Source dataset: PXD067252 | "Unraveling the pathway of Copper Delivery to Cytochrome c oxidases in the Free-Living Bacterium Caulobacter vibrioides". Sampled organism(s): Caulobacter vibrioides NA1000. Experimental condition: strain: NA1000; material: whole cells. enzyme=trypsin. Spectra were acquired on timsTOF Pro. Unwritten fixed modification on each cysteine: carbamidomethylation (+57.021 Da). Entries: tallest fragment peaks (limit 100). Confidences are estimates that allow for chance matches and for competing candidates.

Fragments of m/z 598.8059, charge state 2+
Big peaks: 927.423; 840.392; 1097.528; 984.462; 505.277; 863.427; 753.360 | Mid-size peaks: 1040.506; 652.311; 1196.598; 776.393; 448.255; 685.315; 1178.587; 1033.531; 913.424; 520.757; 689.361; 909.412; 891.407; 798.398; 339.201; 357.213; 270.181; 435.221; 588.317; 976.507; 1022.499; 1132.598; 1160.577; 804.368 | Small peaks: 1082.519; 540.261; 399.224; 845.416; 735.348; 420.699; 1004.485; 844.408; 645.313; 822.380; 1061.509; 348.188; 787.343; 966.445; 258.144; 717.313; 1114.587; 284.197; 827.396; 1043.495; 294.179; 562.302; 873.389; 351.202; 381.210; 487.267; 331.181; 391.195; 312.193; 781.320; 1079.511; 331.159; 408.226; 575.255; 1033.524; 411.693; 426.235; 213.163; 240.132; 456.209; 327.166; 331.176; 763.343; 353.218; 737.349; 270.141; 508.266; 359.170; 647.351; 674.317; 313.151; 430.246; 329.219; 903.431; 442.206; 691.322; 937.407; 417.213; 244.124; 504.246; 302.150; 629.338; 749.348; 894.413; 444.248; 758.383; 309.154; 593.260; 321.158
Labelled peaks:
- 294.179: y_2
- 351.202: y_3
- 448.255: y_4
- 505.277: y_5
- 652.311: y_6
- 753.360: y_7
- 840.392: y_8
- 420.699: y_8++
- 927.423: y_9
- 1040.506: y_10
- 520.757: y_10++
- 1097.528: y_11
- 270.181: b_3
- 357.213: b_4
- 444.248: b_5
- 749.348: b_8
- 903.431: b_10
- 430.246: y_4-H2O
- 588.317: y_6-CH4SO
- 689.361: y_7-CH4SO
- 735.348: y_7-H2O
- 776.393: y_8-CH4SO
- 822.380: y_8-H2O
- 411.693: y_8-H2O++
- 863.427: y_9-CH4SO
- 909.412: y_9-H2O
- 976.507: y_10-CH4SO
- 1022.499: y_10-H2O
- 1033.531: y_11-CH4SO
- 1079.511: y_11-H2O
- 540.261: y_11-H2O++
- 339.201: b_4-H2O
- 426.235: b_5-H2O
- 674.317: b_7-H2O
- 329.219: a_4
- 1196.598: precursor
- 240.132: GLS-H2O internal
- 258.144: GLS internal
- 302.150: PGF internal
- 359.170: GPGF internal
Proposed peptide: VGLSSTM(+15.99)GPGFK
Reliability: confident
Modifications: oxidation on M7; Chemical formula: C52H85N13O17S; Calculated mass: 1195.5907 Da; Precursor error: +5.5 ppm; Bonds covered: 10 of 11; Species: Caulobacter vibrioides; Residues whose order the peaks leave open: F11-K12